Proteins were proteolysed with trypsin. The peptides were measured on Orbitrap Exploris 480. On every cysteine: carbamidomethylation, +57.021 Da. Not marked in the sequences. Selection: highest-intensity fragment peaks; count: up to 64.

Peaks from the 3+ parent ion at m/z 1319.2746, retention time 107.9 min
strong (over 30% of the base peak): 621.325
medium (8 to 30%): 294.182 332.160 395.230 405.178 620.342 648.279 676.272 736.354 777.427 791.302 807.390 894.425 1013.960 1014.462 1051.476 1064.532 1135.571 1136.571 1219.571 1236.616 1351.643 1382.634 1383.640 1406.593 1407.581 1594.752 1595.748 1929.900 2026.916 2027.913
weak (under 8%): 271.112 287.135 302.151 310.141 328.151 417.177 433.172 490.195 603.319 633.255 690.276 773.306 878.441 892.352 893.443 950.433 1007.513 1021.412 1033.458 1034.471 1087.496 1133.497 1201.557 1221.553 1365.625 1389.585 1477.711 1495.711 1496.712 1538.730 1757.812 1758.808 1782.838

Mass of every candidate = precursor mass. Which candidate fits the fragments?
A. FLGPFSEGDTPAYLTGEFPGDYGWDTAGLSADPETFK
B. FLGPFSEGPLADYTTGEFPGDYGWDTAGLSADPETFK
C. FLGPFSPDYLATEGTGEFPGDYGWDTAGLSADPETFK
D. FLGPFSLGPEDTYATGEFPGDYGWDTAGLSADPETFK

A
Totals of matched b and y ions: 22 for A, 19 for B, 19 for C and 19 for D.

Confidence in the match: probable
Fragment assignments:
y2 294.182
internal GPF 302.151
internal PET-H2O 310.141
internal PET 328.151
internal PFS 332.160
y3 395.230
internal FPGD 417.177
internal PGDY 433.172
internal PGDYG 490.195
y5-H2O 603.319
y5 621.325
internal PFSEGD 633.255
internal PGDYGW 676.272
y6 736.354
y7 807.390
y8 894.425
b9 950.433
y9 1007.513
y19++ 1013.960
y19++ 13C 1014.462
b10-H2O 1033.458
b10 1051.476
y10 1064.532
y20++ 1087.496
y11 1135.571
y11 13C 1136.571
b12-H2O 1201.557
b12 1219.571
y12 1236.616
y13 1351.643
b13 1382.634
b13 13C 1383.640
b14-H2O 1477.711
b14 1495.711
b14 13C 1496.712
y15 1594.752
y15 13C 1595.748
y16 1757.812
y16 13C 1758.808
b17 1782.838
b18 1929.900